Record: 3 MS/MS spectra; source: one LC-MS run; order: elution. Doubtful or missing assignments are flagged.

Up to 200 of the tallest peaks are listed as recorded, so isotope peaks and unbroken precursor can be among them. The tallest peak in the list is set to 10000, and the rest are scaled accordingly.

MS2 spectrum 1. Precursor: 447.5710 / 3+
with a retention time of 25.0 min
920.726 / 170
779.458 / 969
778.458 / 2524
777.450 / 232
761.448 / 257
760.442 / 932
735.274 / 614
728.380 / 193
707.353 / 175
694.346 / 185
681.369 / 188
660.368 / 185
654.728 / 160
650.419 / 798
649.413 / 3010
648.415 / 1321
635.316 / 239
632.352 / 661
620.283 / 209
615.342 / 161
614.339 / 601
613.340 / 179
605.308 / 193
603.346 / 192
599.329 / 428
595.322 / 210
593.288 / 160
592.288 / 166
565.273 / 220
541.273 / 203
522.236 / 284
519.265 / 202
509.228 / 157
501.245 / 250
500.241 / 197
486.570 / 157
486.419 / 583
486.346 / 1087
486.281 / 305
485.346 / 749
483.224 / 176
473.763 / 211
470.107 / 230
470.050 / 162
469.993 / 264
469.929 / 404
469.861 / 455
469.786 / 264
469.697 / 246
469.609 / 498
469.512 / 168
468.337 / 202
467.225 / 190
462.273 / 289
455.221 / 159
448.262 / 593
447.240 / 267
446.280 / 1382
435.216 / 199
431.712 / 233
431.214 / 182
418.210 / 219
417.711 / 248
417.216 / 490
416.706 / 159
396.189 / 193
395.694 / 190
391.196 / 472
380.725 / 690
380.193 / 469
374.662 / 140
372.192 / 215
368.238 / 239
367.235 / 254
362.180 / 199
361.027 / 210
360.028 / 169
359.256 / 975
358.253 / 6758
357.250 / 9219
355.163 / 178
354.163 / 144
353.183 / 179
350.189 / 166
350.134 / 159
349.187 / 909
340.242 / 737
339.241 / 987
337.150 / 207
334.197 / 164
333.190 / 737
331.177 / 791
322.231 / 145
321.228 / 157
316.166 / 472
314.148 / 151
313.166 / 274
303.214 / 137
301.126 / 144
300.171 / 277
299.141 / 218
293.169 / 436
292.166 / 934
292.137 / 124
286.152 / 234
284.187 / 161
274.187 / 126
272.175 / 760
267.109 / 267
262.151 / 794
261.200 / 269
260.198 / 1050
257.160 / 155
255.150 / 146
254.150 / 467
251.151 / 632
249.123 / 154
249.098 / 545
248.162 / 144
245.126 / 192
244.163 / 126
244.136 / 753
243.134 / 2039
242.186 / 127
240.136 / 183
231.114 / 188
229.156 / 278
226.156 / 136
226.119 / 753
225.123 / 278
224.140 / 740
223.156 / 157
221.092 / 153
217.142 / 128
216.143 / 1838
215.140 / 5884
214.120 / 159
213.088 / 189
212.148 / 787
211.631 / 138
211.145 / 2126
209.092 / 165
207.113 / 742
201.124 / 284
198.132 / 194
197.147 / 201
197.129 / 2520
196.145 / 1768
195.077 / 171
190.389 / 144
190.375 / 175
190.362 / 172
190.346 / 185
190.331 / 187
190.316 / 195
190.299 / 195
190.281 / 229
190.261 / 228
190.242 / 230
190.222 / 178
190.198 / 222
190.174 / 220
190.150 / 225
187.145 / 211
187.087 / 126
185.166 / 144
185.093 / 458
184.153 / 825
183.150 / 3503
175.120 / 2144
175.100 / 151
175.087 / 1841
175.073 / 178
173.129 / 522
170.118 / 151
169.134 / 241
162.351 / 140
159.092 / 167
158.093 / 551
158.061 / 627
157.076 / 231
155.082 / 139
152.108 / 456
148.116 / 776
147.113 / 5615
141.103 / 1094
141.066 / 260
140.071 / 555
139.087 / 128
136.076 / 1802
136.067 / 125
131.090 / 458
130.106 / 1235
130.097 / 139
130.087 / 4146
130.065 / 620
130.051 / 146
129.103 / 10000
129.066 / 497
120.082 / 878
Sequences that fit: {"QLENKEHLW(ox)K": "tentative"}
Ion assignments: y1-18 at 129.10, y1-17 at 130.09, y1-17 M+1 at 131.09, y1 at 147.11, y1 M+1 at 148.12, imm(W) at 159.09, y2^2 at 175.10, b2-18 at 224.14, b2-17 at 225.12, y4^2 at 300.17, y2-18 at 331.18, y2 at 349.19, y2 M+1 at 350.19, b3-18 at 353.18, b3-17 at 354.16, b7-18^2 at 431.21, b7-17^2 at 431.71, y3 at 462.27, b4-18 at 467.23, y8-18^2 at 541.27, b5-18 at 595.32, y4 at 599.33, b5 at 613.34, y5 at 728.38

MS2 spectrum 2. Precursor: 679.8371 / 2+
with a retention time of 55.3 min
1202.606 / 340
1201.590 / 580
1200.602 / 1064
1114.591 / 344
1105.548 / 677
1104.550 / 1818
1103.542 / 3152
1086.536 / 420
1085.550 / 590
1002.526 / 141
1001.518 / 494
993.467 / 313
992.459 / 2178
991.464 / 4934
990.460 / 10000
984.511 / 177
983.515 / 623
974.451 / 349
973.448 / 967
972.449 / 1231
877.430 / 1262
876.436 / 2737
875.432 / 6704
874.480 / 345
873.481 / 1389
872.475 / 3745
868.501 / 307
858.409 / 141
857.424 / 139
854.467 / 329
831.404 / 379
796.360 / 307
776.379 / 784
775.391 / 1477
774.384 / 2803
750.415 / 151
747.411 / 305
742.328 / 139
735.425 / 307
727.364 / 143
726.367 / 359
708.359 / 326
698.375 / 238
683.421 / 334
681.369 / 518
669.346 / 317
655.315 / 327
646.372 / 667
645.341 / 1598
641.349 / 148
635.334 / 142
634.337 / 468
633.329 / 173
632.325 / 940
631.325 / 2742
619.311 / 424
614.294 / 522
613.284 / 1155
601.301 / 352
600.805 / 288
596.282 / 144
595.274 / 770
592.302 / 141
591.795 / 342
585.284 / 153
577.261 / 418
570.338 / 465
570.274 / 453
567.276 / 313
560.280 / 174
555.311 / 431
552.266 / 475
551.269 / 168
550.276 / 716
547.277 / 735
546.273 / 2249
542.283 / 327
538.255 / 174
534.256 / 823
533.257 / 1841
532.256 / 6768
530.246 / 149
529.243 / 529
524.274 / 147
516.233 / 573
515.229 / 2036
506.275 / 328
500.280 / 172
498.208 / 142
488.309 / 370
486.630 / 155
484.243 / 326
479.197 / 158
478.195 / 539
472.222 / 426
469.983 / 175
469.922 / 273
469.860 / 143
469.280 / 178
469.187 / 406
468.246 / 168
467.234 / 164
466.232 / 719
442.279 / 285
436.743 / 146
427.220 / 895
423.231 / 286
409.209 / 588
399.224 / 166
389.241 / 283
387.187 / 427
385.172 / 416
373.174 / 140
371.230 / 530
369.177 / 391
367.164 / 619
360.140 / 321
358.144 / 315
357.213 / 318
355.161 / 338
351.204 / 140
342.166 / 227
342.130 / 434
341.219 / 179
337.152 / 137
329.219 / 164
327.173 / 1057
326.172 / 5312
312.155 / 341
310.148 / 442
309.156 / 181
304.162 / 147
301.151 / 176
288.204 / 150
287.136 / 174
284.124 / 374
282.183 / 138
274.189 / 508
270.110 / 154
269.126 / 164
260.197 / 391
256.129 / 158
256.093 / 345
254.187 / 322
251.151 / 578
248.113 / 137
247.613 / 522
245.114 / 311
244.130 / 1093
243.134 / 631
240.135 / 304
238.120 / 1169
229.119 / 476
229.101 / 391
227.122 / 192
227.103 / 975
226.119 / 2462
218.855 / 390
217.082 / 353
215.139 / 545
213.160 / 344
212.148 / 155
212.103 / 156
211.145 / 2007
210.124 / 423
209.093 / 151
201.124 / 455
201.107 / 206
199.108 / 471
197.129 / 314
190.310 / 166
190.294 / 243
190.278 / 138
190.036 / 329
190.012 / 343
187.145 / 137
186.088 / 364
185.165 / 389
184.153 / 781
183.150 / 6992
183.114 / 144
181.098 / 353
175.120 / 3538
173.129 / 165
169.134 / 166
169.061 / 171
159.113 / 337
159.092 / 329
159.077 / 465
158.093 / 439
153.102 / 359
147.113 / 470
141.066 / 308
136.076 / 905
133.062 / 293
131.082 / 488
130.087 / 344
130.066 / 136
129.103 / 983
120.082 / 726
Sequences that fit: {"GTPLDTE(me)VPMER": "leaning", "GTPLDTEVPME(me)R": "doubtful"}
These differ only in where the modification sits.
Ion assignments (top candidate): a2 at 131.08, b2-18 at 141.07, y1-17 at 158.09, b2 at 159.08, int VP-28 at 169.13, y1 at 175.12, int TP-18 at 181.10, int PL-28 at 183.15, int PL-28 M+1 at 184.15, int VP at 197.13, int TP at 199.11, int PM-28 at 201.11, int LD-28 at 201.12, int PL at 211.15, int PL M+1 at 212.15, int E(me)V-28 at 215.14, int DT at 217.08, int TE(me)-18 at 227.10, int PM at 229.10, int LD at 229.12, b3-18 at 238.12, int E(me)V at 243.13, int TE(me) at 245.11, b3 at 256.13, y2-17 at 287.14, y2 at 304.16, int PLD at 326.17, int PLD M+1 at 327.17, int DTE(me)-18 at 342.13, b4-18 at 351.20, int PME at 358.14, int DTE(me) at 360.14, int TPLD at 427.22, b5-18 at 466.23, b5-18 M+1 at 467.23, b5 at 484.24, y4-17 at 515.23, y4-17 M+1 at 516.23, y4 at 532.26, y4 M+1 at 533.26, y4 M+2 at 534.26, b6-18 at 567.28, y10-18^2 at 591.80, y10-18^2 M+1 at 592.30, y10^2 at 600.81, y10^2 M+1 at 601.30, y5 at 631.33, y5 M+1 at 632.33, y5 M+2 at 633.33, int PLDTE(me)V at 669.35, y6 at 774.38, y6 M+1 at 775.39, y7-18 at 857.42, y7-17 at 858.41, y7 at 875.43, y7 M+1 at 876.44, y8-18 at 972.45, y8-18 M+1 at 973.45, y8-18 M+2 at 974.45, y8 at 990.46, y8 M+1 at 991.46, y8 M+2 at 992.46, y8 M+3 at 993.47, y9 at 1103.54, y9 M+1 at 1104.55, y9 M+2 at 1105.55, y10 at 1200.60

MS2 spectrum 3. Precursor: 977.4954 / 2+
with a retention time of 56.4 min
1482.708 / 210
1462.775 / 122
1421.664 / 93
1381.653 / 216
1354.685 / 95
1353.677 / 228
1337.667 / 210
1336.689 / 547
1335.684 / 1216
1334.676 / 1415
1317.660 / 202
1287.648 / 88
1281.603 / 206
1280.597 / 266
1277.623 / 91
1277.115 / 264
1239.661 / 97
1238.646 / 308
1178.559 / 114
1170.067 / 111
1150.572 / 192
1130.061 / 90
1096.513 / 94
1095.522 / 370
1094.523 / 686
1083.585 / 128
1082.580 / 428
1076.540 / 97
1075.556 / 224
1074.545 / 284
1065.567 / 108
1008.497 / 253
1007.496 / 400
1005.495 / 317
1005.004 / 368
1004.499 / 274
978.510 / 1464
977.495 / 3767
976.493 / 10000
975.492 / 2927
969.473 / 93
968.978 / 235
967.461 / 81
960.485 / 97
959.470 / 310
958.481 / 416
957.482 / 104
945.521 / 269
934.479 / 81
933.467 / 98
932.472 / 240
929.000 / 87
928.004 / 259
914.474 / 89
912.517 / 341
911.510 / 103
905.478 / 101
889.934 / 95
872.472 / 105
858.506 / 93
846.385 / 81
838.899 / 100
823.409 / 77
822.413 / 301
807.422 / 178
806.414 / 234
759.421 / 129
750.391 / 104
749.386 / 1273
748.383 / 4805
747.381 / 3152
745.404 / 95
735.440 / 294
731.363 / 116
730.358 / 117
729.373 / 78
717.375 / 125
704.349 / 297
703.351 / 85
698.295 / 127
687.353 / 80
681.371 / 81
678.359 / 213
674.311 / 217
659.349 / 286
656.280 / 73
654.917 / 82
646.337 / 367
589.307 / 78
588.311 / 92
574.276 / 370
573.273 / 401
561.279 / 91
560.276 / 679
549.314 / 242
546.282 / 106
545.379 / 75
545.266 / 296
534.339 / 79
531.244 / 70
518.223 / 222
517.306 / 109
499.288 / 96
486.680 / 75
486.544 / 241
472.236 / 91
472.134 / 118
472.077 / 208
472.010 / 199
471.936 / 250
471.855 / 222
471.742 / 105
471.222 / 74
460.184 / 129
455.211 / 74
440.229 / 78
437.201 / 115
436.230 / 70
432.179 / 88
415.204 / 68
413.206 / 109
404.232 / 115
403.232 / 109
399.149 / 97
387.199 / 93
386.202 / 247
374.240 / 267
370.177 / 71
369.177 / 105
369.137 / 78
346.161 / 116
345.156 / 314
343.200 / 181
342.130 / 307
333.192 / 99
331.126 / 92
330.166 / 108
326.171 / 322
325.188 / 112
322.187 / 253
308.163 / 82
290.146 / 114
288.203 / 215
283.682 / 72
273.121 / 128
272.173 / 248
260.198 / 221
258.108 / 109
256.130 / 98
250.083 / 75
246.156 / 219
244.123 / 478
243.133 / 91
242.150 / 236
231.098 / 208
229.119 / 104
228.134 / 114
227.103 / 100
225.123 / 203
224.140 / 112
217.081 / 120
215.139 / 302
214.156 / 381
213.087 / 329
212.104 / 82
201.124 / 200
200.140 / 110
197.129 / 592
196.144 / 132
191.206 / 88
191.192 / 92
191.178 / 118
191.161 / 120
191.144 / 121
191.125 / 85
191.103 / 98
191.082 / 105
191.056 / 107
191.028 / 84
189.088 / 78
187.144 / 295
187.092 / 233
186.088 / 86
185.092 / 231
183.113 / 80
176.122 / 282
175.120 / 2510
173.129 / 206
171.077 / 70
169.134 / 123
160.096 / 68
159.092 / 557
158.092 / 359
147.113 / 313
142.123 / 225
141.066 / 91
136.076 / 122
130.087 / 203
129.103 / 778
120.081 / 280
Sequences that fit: {"QLTEEDGVHSVIEE(me)NIK": "doubtful", "QLTEEDGVHSVIE(me)ENIK": "doubtful"}
These differ only in where the modification sits.
Ion assignments (top candidate): y1-18 at 129.10, y1-17 at 130.09, y1 at 147.11, a2 at 214.16, b2-18 at 224.14, b2-17 at 225.12, b2 at 242.15, y2 at 260.20, b3-18 at 325.19, b3-17 at 326.17, b3 at 343.20, y3 at 374.24, b4-17 at 455.21, b4 at 472.24, y4-18 at 499.29, y4 at 517.31, y5 at 646.34, b6-18 at 698.30, y6 at 759.42, b15-18^2 at 838.90, y7 at 858.51, y8 at 945.52, precursor-17^2 at 968.98, precursor-17^2 M+1 at 969.47, precursor^2 at 977.50, y9-17 at 1065.57, y9 at 1082.58, y9 M+1 at 1083.59, y12 at 1353.68, y12 M+1 at 1354.69

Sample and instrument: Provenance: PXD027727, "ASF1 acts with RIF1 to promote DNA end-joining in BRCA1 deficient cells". Organism of origin: Homo sapiens. Sample details: strain: HEK293T; material: cells; genotype: SFB tag knock-in at endogenous RIF1 N-terminus; treatment: bait: SFB-RIF1; extract: soluble fraction, tandem affinity purification. Enzyme: trypsin. Acquisition: HCD on Q Exactive HF.